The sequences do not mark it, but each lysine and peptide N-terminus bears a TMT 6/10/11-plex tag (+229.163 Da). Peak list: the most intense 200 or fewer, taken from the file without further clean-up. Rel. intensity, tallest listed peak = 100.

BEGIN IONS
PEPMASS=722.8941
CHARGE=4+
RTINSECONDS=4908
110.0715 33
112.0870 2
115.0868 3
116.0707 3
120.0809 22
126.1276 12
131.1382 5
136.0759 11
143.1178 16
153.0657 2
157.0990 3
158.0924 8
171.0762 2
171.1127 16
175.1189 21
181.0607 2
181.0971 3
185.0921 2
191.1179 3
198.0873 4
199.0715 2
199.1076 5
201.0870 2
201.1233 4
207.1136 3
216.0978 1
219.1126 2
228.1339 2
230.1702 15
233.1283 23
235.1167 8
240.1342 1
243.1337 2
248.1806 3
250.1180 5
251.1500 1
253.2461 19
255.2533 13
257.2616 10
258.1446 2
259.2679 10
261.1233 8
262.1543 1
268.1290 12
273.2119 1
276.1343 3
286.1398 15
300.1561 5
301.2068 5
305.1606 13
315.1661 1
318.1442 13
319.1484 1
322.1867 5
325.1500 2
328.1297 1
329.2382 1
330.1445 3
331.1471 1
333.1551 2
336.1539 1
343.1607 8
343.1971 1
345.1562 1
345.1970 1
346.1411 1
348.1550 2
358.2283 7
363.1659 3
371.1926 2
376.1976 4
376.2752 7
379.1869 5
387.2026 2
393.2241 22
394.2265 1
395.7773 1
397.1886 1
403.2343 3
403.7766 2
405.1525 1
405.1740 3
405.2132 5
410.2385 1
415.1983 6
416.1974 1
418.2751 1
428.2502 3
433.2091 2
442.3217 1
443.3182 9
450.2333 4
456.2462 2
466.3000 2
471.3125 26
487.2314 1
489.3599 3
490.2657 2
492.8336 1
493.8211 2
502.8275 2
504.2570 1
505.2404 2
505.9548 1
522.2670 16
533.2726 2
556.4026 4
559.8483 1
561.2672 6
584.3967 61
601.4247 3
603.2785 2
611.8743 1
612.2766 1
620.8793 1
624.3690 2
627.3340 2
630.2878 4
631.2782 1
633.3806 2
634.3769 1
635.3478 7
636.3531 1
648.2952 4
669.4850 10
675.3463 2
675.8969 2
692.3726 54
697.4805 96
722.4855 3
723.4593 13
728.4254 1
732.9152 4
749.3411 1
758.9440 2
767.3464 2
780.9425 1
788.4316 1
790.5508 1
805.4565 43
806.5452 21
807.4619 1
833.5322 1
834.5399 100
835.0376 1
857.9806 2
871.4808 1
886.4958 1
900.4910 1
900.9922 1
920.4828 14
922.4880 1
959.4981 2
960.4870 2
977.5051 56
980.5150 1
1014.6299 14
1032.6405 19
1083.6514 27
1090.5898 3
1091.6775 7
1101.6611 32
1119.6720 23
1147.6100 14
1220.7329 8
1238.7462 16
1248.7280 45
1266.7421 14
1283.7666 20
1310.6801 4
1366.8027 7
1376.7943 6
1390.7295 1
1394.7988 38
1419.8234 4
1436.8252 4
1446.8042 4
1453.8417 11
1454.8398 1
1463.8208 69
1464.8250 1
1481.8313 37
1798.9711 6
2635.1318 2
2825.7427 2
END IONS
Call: AGILLHPTSFQSPYGIGDLGIEAFR (prob. 99%)
Molecular formula: C131[13C]4H207N32[15N]O37
Cleavages seen: 24 of 24
Protein: 4-alpha-glucanotransferase (KIW84_052095, A0A9D5ABI3)
Species: Pisum sativum
Neutral mass: 2887.547 Da
Peak labels:
m/z 175.1189: y1
m/z 322.1867: y2
m/z 393.2241: y3
m/z 522.2670: y4
m/z 635.3478: y5
m/z 692.3726: y6
m/z 805.4565: y7
m/z 403.2343: y7^2+
m/z 920.4828: y8
m/z 977.5051: y9
m/z 1090.5898: y10
m/z 1147.6100: y11
m/z 1310.6801: y12
m/z 301.2068: b1
m/z 358.2283: b2
m/z 471.3125: b3
m/z 584.3967: b4
m/z 697.4805: b5
m/z 834.5399: b6
m/z 466.3000: b7^2+
m/z 1032.6405: b8
m/z 1119.6720: b9
m/z 1266.7421: b10
m/z 1394.7988: b11
m/z 1481.8313: b12
m/z 871.4808: b14^2+
m/z 1798.9711: b15
m/z 158.0924: y1-NH3
m/z 305.1606: y2-NH3
m/z 376.1976: y3-NH3
m/z 504.2570: y4-H2O
m/z 505.2404: y4-NH3
m/z 675.3463: y6-NH3
m/z 788.4316: y7-NH3
m/z 959.4981: y9-H2O
m/z 960.4870: y9-NH3
m/z 1014.6299: b8-H2O
m/z 1101.6611: b9-H2O
m/z 1248.7280: b10-H2O
m/z 1376.7943: b11-H2O
m/z 1463.8208: b12-H2O
m/z 780.9425: b13-H2O^2+
m/z 273.2119: a1
m/z 443.3182: a3
m/z 556.4026: a4
m/z 669.4850: a5
m/z 806.5452: a6
m/z 1091.6775: a9
m/z 1238.7462: a10
m/z 1366.8027: a11
m/z 1453.8417: a12
m/z 143.1178: int(GI-CO)
m/z 157.0990: int(SP-CO)
m/z 171.1127: int(GI)
m/z 181.0971: int(PT-H2O)
m/z 185.0921: int(SP)
m/z 191.1179: int(AF-CO)
m/z 198.0873: int(QS-H2O)
m/z 199.1076: int(PT)
m/z 201.0870: int(EA)
m/z 216.0978: int(QS)
m/z 219.1126: int(AF)
m/z 228.1339: int(GIG)
m/z 233.1283: int(PY-CO)
m/z 235.1167: int(HP)
m/z 243.1337: int(IE)
m/z 251.1500: int(LH)
m/z 261.1233: int(PY)
m/z 268.1290: int(PTS-H2O)
m/z 276.1343: int(FQ)
m/z 286.1398: int(PTS)
m/z 300.1561: int(GIE)
m/z 318.1442: int(PYG)
m/z 330.1445: int(SPY-H2O)
m/z 336.1539: int(TSF)
m/z 343.1607: int(GIGD)
m/z 345.1562: int(SFQ-H2O)
m/z 348.1550: int(SPY)
m/z 363.1659: int(SFQ)
m/z 371.1926: int(GIEA)
m/z 405.1740: int(SPYG)
m/z 433.2091: int(PTSF)
m/z 561.2672: int(PTSFQ)
m/z 603.2785: int(PYGIGD)
m/z 648.2952: int(PTSFQS)
m/z 110.0715: imm H
m/z 112.0870: imm R-NH3
m/z 120.0809: imm F
m/z 136.0759: imm Y
m/z 230.1702: cleaved tag
m/z 126.1276: reporter ion
m/z 131.1382: reporter ion
m/z 319.1484: int(PYG) isotope
m/z 331.1471: int(SPY-H2O) isotope
m/z 394.2265: y3 isotope
m/z 636.3531: y5 isotope
m/z 1454.8398: a12 isotope
m/z 1464.8250: b12-H2O isotope

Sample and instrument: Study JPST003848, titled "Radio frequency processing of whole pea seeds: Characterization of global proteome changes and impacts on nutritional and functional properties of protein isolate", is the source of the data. Source organism: Lathyrus oleraceus subsp. oleraceus. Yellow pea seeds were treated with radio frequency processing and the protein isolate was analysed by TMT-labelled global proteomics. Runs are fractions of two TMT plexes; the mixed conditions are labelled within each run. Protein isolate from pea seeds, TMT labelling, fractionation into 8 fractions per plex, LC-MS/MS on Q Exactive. Conditions of this sample: material: seed protein isolate. The peptides come from proteins digested with trypsin. The experiment used Q Exactive as its mass spectrometer.